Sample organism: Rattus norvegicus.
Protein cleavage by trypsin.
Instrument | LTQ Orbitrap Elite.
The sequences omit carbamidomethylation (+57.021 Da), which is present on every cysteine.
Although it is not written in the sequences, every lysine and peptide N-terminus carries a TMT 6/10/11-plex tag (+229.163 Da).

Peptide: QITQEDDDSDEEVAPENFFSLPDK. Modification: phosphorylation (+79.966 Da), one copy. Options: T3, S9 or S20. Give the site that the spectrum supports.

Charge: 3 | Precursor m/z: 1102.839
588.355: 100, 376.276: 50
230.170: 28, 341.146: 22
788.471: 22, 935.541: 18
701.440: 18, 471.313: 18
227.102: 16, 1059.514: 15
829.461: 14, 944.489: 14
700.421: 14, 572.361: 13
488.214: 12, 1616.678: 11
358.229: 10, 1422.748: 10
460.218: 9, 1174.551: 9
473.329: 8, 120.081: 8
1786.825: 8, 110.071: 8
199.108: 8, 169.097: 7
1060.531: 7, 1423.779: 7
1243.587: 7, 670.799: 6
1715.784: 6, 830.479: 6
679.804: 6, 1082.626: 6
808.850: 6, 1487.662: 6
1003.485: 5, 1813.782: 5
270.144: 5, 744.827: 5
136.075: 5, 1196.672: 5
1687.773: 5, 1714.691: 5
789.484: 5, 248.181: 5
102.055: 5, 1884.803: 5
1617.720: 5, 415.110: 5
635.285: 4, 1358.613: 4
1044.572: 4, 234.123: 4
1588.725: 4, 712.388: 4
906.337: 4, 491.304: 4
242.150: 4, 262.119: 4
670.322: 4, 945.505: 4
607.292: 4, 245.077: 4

The signal assigned to b5 at 829.461, b6 at 944.489 and b7 at 1059.514 is compatible with S9 and not with T3. S9 fits y5 at 788.471, y6 at 935.541 and y10 at 1422.748; the alternative, S20, fails to. The location is S9: QITQEDDDS[Phospho]DEEVAPENFFSLPDK.

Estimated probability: 0.99
Assignments: imm E = 102.055; imm F = 120.081; AP internal = 169.097; PE-CO internal = 199.108; PE internal = 227.102; tag ion = 230.170; NF-CO internal = 234.123; ED internal = 245.077; NF internal = 262.119; PEN internal = 341.146; b1 = 358.229; y1 = 376.276; b2 = 471.313; PENF internal = 488.214; y2 = 491.304; b3 = 572.361; y3 = 588.355; PENFF internal = 635.285; b4 = 700.421; y4 = 701.440; y5 = 788.471; b5 = 829.461; y6 = 935.541; b6 = 944.489; b7 = 1059.514; b8 = 1174.551; y10 = 1422.748; b12-H3PO4 = 1616.678